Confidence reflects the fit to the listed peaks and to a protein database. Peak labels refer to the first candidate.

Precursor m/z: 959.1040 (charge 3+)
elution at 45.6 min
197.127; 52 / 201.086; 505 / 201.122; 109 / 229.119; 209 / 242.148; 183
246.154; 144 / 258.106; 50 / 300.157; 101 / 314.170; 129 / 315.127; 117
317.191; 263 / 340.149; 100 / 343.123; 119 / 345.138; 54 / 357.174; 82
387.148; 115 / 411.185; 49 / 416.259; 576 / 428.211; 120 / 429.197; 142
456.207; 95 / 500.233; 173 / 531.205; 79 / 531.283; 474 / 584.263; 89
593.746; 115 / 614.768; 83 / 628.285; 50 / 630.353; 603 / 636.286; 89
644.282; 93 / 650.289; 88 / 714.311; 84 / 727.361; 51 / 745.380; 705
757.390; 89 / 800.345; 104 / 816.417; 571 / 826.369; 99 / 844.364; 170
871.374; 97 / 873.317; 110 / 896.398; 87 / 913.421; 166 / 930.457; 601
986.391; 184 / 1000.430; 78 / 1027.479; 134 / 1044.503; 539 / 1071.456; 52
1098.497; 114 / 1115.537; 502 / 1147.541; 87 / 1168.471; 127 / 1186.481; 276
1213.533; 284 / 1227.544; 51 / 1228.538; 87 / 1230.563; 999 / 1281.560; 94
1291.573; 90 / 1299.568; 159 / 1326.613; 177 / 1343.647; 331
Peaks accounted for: none made
Top candidate: no peptide assigned

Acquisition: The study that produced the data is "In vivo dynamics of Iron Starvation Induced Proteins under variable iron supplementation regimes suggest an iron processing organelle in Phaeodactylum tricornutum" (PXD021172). The biological source of the sample is Phaeodactylum tricornutum. The proteins underwent trypsin digestion. Acquisition instrument: Q Exactive Plus.